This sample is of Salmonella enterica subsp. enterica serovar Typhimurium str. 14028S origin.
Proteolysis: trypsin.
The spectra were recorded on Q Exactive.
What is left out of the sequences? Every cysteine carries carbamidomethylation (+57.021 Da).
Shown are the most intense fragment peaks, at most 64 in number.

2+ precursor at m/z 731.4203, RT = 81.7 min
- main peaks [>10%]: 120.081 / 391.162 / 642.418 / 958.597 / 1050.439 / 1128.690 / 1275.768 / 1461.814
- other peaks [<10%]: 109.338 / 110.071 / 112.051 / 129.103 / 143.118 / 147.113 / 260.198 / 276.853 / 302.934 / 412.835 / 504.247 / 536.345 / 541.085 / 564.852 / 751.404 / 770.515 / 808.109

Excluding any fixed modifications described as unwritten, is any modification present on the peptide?
No, none to report.

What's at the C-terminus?
Residue: lysine (K).

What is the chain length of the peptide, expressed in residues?
Residue count: 14.

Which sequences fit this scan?
ADFGITSKPIATLK - 0.99

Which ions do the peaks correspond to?
958.597 [y9]; 1275.768 [y12]; 642.418 [y6]; 391.162 [b4]; 120.081 [immonium F]; 1128.690 [y11]; 147.113 [y1]; 129.103 [y1-H2O]; 504.247 [b5]; 770.515 [y7]; 564.852 [y11^2]; 536.345 [y10^2]; 260.198 [y2]

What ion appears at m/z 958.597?
The signal at m/z 958.597 is annotated y9: the last 9 residues (TSKPIATLK), charge 1+.

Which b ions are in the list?
b4 and b5.